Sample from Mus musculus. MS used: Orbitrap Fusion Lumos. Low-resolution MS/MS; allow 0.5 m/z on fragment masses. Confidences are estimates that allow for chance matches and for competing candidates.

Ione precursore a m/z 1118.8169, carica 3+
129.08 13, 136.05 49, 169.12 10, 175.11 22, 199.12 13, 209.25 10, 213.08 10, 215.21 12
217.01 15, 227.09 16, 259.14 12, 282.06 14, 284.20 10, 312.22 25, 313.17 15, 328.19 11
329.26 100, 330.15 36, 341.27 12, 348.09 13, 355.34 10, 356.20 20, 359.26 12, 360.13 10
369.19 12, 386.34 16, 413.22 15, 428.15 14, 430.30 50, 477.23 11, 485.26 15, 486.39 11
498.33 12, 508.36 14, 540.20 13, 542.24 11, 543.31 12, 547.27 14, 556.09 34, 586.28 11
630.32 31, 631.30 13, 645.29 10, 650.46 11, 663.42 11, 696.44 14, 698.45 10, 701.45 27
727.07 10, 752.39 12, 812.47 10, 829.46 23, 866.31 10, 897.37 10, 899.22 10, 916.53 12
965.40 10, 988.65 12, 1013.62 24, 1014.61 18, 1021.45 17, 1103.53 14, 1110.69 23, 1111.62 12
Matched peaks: no assignments
Sequence: no peptide assigned
Neutral mass: 3353.429 Da